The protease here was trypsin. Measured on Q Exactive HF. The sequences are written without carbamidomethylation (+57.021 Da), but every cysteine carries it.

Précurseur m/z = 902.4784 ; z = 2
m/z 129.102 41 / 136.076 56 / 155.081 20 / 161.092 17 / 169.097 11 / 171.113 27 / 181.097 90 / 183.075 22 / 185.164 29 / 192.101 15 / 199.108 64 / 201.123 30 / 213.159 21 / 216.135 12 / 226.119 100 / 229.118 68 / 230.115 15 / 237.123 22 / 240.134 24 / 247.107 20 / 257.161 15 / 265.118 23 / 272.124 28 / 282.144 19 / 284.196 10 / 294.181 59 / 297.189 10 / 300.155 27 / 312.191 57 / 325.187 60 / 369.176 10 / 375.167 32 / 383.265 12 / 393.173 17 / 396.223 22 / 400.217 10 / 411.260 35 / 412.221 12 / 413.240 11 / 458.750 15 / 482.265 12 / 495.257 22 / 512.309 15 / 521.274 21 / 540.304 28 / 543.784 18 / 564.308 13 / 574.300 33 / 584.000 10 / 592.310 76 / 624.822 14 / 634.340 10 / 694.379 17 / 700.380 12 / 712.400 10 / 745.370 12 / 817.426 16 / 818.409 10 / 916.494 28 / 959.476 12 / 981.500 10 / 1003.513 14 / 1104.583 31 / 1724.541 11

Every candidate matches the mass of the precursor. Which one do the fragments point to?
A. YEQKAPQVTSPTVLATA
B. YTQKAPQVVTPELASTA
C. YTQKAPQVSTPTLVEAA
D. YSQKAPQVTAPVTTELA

Answer C: YTQKAPQVSTPTLVEAA. Matched ions (b and y): 0 for A, 7 for B, 11 for C and 1 for D.

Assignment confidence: high
Interpreted peaks:
b5	592.310
PQV internal	325.187
PTL-18 internal	294.181
PTL internal	312.191
immonium Y	136.076
PTLV internal	411.260
b5-18	574.300
b3-18	375.167
b10	1104.583
y3-18	272.124
PTLVE internal	540.304
b8	916.494
TPT internal	300.155
b2	265.118
APQV internal	396.223
a2	237.123
b4	521.274
b2-18	247.107
TPT-18 internal	282.144
b10-18^2	543.784
y2	161.092
b3	393.173
b7	817.426
b8^2	458.750
b9	1003.513
PQVS internal	412.221
y7	700.380
TPTL internal	413.240